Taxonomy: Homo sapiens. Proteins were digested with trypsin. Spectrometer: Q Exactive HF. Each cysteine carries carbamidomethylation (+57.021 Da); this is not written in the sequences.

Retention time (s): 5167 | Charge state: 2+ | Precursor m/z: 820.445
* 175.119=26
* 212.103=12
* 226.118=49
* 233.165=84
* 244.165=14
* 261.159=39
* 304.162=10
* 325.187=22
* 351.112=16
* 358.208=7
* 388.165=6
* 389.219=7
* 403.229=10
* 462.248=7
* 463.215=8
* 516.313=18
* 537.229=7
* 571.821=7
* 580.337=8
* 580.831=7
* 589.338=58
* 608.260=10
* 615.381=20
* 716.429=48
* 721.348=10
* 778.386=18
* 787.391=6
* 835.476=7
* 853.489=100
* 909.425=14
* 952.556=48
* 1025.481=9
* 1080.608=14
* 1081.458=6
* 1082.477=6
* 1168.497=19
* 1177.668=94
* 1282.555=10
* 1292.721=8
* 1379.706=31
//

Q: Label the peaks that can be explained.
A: 175.119 is y1 +R, 304.162 is y2 +E, 403.229 is y3 +V, 516.313 is y4 +L, 615.381 is y5 +V, 716.429 is y6 +T, 853.489 is y7 +H, 952.556 is y8 +V, 1080.608 is y9 +Q, 1177.668 is y10 +P, 589.338 is y10^2+, 261.159 is b2 +FL, 463.215 is b4 +SD, 787.391 is b7 +PQV, 835.476 is y7-H2O, 580.337 is y10-H2O^2+, 233.165 is a2, 226.118 is internal-PQ, 325.187 is internal-PQV, 462.248 is internal-PQVH

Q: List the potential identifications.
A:
1) FLSDPQVHTVLVER, almost certain

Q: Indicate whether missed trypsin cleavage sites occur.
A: Missed sites: 0.

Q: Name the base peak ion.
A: The ion y7 accounts for m/z 853.489: the last 7 residues (HTVLVER), charge 1+.

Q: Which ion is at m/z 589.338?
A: Assignment for m/z 589.338: y10^2+, i.e. the last 10 residues (PQVHTVLVER), charge 2+.

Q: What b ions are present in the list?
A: b2, b4 and b7.